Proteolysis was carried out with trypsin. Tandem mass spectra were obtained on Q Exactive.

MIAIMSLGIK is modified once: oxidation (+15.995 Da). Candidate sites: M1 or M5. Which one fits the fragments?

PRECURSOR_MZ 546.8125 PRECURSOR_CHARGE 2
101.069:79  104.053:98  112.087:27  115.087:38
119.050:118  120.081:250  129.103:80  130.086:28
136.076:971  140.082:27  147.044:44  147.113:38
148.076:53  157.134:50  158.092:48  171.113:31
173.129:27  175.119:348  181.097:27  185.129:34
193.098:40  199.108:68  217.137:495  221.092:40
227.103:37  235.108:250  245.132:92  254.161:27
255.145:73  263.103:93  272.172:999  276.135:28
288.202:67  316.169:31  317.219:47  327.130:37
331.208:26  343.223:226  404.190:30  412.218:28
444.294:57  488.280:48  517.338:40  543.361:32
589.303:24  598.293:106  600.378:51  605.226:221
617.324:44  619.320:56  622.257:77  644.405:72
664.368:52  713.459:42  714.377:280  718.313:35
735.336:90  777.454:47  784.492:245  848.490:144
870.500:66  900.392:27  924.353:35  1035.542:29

Localized to M5: MIAIM[+15.9949]SLGIK. Supporting ion data: b_2 at 245.132, y_6 at 664.368 and y_8 at 848.490. Fit: M5, not M1.

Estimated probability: 0.99
Peak annotations: 104.053 [imm. M]; 129.103 [y_1-H2O]; 130.086 [y_1-NH3]; 147.113 [y_1]; 217.137 [a_2]; 245.132 [b_2]; 316.169 [b_3]; 317.219 [y_3]; 517.338 [y_5]; 664.368 [y_6]; 713.459 [y_7-CH4SO]; 777.454 [y_7]; 784.492 [y_8-CH4SO]; 848.490 [y_8]